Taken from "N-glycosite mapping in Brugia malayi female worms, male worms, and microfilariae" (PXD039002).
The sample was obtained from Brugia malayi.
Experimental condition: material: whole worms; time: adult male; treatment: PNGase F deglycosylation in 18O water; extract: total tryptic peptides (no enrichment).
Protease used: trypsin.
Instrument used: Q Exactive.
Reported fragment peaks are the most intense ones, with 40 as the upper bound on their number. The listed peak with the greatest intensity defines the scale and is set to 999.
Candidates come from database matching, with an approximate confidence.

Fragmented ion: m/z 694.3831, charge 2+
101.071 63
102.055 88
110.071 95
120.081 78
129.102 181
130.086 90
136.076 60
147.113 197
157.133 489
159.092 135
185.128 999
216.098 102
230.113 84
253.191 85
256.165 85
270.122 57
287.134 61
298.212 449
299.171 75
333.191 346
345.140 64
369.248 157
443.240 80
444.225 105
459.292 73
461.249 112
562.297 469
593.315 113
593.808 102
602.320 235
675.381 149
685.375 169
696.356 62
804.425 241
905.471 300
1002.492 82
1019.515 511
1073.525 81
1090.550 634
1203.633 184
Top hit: LALANTEITQWK (confidence 99%)
Modified residues: none
Formula: C63H102N16O19
Bonds covered: 10 of 11
Measured neutral mass: 1386.752 Da
Labelled peaks:
101.071 63 imm. Q
102.055 88 imm. E
110.071 95 ?
120.081 78 ?
129.102 181 y_1-18
130.086 90 y_1-17
136.076 60 ?
147.113 197 y_1
157.133 489 a_2
159.092 135 imm. W
185.128 999 b_2
216.098 102 NT internal
230.113 84 TQ internal
253.191 85 ?
256.165 85 ALA internal
270.122 57 ?
287.134 61 ANT internal
298.212 449 b_3
299.171 75 LAN internal
333.191 346 y_2
345.140 64 NTE internal
369.248 157 b_4
443.240 80 y_3-18
444.225 105 y_3-17
459.292 73 ?
461.249 112 y_3
562.297 469 y_4
593.315 113 y_10-18^2
593.808 102 y_10-17^2
602.320 235 y_10^2
675.381 149 y_5
685.375 169 prec-18^2
696.356 62 b_7-17
804.425 241 y_6
905.471 300 y_7
1002.492 82 y_8-17
1019.515 511 y_8
1073.525 81 y_9-17
1090.550 634 y_9
1203.633 184 y_10